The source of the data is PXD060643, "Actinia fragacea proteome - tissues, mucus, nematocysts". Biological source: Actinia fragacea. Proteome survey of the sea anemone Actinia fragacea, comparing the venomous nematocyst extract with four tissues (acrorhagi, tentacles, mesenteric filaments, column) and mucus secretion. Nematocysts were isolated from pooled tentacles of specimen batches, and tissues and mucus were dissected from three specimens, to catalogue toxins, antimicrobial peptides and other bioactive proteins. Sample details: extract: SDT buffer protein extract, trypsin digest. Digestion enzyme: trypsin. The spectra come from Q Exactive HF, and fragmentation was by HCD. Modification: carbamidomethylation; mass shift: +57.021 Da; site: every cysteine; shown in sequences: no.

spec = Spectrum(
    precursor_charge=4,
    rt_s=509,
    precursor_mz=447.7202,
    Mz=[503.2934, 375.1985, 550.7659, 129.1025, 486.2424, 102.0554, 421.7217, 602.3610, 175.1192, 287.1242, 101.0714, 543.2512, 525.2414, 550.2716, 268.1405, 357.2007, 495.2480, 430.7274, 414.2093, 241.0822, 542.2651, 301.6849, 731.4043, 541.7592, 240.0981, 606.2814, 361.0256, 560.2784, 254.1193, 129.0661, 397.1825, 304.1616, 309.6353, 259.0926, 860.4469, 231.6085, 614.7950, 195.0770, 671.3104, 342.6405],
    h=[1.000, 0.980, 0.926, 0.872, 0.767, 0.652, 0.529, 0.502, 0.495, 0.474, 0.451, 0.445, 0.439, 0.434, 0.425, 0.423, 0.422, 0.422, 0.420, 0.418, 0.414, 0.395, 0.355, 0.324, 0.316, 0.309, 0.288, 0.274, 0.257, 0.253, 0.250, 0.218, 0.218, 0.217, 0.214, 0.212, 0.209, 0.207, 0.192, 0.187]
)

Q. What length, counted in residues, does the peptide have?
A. A total of 14 residues.

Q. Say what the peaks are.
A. 101.0714 = Q immonium; 102.0554 = a1; 175.1192 = y1; 241.0822 = internal EE-H2O; 259.0926 = internal EE; 268.1405 = b2-H2O; 301.6849 = y5++; 304.1616 = y2; 357.2007 = y6-H2O++; 375.1985 = y3; 397.1825 = b3-H2O; 414.2093 = internal REQ; 421.7217 = y7-H2O++; 430.7274 = y7++; 486.2424 = y8-H2O++; 495.2480 = y8++; 503.2934 = y4; 525.2414 = b4-H2O; 542.2651 = internal REQQ; 543.2512 = b4; 550.2716 = y9-H2O++; 550.7659 = y9-NH3++; 602.3610 = y5; 614.7950 = y10-NH3++; 671.3104 = b5; 731.4043 = y6; 860.4469 = y7

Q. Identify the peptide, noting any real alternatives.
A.
1. EREQQQEEEVKAER (confidence 0.99)